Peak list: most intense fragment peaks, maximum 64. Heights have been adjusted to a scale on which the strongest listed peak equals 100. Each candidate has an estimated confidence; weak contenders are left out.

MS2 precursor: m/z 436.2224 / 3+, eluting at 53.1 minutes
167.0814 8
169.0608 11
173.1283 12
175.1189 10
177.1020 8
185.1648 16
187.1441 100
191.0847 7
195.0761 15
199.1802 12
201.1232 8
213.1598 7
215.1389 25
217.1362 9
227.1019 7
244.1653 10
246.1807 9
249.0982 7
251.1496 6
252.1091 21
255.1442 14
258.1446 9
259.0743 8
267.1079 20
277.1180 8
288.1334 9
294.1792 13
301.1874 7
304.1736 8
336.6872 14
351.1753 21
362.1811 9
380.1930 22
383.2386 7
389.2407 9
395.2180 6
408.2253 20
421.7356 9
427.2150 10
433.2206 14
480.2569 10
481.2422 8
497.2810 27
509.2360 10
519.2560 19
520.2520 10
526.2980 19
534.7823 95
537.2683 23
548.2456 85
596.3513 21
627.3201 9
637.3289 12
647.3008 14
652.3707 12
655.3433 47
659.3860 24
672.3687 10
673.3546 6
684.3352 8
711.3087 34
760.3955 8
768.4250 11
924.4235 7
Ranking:
- RFEDYVNHVK, probability 0.99
Modifications: none | Elemental formula: C59H87N17O17 | Monoisotopic mass: 1305.6466 Da | Mass error: -0.9 ppm | Explained intensity: 24% | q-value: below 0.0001 | Measured neutral mass: 1305.645 Da | Order not shown by the fragments: R1-F2, V9-K10
Labelled peaks:
  246.1807 y2
  304.1736 b2
  351.1753 int(VNH)
  383.2386 y3
  433.2206 b3
  480.2569 y4-17
  497.2810 y4
  520.2520 a4
  548.2456 b4
  596.3513 y5
  711.3087 b5
  924.4235 b7

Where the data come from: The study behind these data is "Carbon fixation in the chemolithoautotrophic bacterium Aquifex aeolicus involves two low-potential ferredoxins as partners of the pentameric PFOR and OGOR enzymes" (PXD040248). The sample comes from Aquifex aeolicus. Recorded for this sample: strain: VF5; material: cells; medium: SME mineral medium with thiosulfate under H2/CO2; time: late exponential phase; extract: total protein extract (5% SDS), S-Trap digestion. The enzyme used for digestion was trypsin. Peptides were fragmented with HCD and the spectra were recorded on Q Exactive.